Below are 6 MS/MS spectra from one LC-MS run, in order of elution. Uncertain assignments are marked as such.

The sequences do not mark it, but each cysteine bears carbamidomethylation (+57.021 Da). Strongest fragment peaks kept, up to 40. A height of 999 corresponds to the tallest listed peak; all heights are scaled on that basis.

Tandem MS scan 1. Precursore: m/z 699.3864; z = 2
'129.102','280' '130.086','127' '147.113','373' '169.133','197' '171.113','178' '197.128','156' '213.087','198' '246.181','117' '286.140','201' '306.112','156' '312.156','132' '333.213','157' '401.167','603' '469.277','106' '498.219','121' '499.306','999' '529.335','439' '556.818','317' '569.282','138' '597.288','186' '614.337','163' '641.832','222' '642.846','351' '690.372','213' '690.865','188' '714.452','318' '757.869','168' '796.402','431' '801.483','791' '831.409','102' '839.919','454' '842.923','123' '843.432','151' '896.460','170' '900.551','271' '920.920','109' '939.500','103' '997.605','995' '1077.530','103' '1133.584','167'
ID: LGDDPVSGKPVSVK, probability 99%
Molecular formula: C61H104N16O21
Theoretical neutral mass: 1396.7562 Da
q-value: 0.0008
From protein: DNA topoisomerase 1 (topA, A0A139L1X4)
What each peak is:
- 499.306: y10++
- 997.605: y10
- 801.483: y8
- 401.167: b4
- 529.335: y5
- 147.113: y1
- 642.846: y13++
- 714.452: y7
- 556.818: y11++
- 129.102: y1-H2O
- 900.551: y9
- 286.140: b3
- 213.087: int. DP
- 169.133: int. PV-CO
- 597.288: b6
- 171.113: b2
- 614.337: y12++
- 333.213: y3
- 197.128: int. PV
- 312.156: int. DPV
- 130.086: y1-NH3
- 498.219: b5
- 246.181: y2
- 469.277: int. PVSGK

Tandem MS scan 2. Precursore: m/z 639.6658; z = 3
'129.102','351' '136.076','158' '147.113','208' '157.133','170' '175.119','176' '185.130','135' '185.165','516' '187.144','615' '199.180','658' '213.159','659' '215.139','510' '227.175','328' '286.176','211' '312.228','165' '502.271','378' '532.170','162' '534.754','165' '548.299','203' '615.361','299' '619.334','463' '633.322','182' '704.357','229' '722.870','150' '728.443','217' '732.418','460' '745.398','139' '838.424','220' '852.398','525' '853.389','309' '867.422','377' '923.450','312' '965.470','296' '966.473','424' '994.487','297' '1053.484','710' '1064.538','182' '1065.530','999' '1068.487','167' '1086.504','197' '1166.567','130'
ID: VN(deam)DREVVDGTVIAMNKR, probability 70%; else other, probability 30%
What each peak is:
- 619.334: y5
- 732.418: y6
- 548.299: y4
- 1086.504: b10
- 175.119: y1
- 1068.487: b10-H2O
- 534.754: b10-H2O++

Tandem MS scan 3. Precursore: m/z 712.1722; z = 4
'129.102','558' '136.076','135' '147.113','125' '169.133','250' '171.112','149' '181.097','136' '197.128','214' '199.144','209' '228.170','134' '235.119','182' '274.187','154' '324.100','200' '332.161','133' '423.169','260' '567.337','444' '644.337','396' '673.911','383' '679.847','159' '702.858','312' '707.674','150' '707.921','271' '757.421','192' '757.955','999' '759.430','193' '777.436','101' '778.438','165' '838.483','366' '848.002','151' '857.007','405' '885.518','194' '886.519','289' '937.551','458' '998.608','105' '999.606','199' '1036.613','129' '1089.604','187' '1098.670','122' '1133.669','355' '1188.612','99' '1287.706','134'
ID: VVVKPVTRPTTPAPAPTPVVKPAAPST(-h2o)GK, probability 20%; else VVVKPVTRPTTPAPAPTPVVKPAAPS(-h2o)TGK, probability 15%; else other, probability 65%
What each peak is (first sequence):
- 757.955: b15++
- 129.102: y1-H2O
- 937.551: y10
- 567.337: y12++
- 857.007: b17++
- 673.911: b13++
- 838.483: y9
- 1133.669: y12
- 707.921: prec-NH3++++
- 169.133: int. PV-CO
- 197.128: int. PV
- 199.144: b2
- 848.002: b17-H2O++
- 707.674: prec-H2O++++
- 228.170: int. VK
- 1036.613: y11
- 147.113: y1
- 777.436: y17-NH3++

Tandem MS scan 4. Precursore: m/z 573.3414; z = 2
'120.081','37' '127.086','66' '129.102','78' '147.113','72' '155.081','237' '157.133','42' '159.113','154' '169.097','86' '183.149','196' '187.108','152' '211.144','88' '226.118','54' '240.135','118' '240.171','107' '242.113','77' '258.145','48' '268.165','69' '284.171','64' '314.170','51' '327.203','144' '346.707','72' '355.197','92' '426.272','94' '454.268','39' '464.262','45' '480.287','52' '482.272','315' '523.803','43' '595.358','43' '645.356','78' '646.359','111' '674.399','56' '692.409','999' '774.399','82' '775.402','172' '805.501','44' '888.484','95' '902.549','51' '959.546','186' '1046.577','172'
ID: VSGPIPLPTHK, probability 99%
Molecular formula: C53H88N14O14
Theoretical neutral mass: 1144.6604 Da
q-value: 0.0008
What each peak is:
- 692.409: y6
- 482.272: y4
- 155.081: int. GP
- 183.149: int. PI-CO
- 159.113: a2
- 187.108: b2
- 426.272: a5
- 355.197: int. SGPI
- 211.144: int. PI
- 169.097: b2-H2O
- 129.102: y1-H2O
- 242.113: int. SGP
- 346.707: y6++
- 147.113: y1
- 268.165: int. GPI
- 127.086: int. GP-CO
- 284.171: y2
- 674.399: y6-H2O
- 226.118: b3-H2O
- 480.287: y9++
- 902.549: y8
- 464.262: y4-H2O
- 595.358: y5
- 523.803: y10++
- 454.268: b5

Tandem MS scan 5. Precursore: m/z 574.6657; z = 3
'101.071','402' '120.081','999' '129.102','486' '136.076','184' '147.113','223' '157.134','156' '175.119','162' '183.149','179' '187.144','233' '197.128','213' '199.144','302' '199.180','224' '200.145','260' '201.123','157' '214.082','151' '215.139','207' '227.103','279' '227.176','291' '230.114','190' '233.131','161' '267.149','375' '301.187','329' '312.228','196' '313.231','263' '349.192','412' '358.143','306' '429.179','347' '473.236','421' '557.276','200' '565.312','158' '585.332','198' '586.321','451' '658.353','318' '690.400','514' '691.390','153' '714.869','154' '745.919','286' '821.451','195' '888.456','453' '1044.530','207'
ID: LTQPIKDINIIGN(deam)GPK, probability 90%
Molecular formula: C77H132N20O24
Theoretical neutral mass: 1720.9723 Da
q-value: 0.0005
What each peak is:
- 690.400: y13++
- 129.102: y1-H2O
- 586.321: y6
- 473.236: y5
- 101.071: Q immonium
- 301.187: y3
- 745.919: y14-NH3++
- 187.144: a2
- 147.113: y1
- 197.128: b2-H2O
- 215.139: b2
- 585.332: y11++

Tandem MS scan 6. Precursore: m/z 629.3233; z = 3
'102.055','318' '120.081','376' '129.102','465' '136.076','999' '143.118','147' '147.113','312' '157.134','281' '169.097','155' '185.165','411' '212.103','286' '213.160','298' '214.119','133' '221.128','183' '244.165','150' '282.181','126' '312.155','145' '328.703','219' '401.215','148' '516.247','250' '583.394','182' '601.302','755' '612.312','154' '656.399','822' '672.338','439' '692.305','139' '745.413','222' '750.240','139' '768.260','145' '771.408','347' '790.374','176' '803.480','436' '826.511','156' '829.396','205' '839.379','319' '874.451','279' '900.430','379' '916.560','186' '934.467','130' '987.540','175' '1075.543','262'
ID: IVANDYNPNIVAPPEMK with an M+1 precursor, probability 90%
Molecular formula: C84H133N21O26S
Theoretical neutral mass: 1883.9451 Da
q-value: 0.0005
From protein: Chromosome partitioning protein ParB (DW712_21020, A0A139L3P4)
What each peak is:
- 136.076: Y immonium
- 601.302: y5
- 129.102: y1-H2O
- 672.338: y6
- 185.165: a2
- 771.408: y7
- 102.055: E immonium
- 147.113: y1
- 213.160: b2
- 790.374: b7

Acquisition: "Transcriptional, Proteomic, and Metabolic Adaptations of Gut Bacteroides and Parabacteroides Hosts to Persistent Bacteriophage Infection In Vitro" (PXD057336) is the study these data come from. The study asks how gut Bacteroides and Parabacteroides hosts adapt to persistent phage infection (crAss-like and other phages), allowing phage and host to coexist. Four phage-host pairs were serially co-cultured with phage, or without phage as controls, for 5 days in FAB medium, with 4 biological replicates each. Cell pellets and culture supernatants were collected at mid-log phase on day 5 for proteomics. Digestion: trypsin. MS instrument: Orbitrap Exploris 480 | fragmentation: HCD.